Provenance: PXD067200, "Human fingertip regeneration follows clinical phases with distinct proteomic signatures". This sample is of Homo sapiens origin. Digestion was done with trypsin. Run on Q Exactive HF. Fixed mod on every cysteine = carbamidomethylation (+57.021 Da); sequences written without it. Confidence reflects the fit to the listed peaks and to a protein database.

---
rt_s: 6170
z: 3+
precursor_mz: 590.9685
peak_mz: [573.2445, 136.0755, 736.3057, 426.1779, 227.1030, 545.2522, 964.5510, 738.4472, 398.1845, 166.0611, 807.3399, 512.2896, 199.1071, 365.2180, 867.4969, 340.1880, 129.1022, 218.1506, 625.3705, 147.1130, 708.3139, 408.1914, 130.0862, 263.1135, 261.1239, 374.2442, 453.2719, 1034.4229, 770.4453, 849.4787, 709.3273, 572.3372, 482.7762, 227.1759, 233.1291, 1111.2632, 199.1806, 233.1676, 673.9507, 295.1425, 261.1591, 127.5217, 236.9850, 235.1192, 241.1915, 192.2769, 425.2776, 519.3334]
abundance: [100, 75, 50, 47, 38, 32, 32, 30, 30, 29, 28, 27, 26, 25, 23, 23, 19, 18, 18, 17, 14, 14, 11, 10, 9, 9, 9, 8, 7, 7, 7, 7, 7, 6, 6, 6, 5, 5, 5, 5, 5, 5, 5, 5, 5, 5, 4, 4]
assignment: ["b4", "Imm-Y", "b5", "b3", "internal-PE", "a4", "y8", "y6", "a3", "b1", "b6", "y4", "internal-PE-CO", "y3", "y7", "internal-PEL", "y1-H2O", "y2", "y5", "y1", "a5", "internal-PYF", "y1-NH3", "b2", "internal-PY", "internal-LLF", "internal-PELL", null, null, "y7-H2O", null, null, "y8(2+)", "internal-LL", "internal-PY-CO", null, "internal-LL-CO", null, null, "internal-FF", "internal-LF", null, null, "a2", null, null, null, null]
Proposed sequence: [+27.9949]-HPYFYAPELLFFAK
Posterior probability: 90%
Elemental formula: C91H119N17O20 | Mass error: +1.1 ppm | Share of listed intensity explained: 92% | Bonds covered: 13 of 13 | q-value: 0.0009 | Protein's organism: Homo sapiens | Precursor neutral mass: 1769.884 Da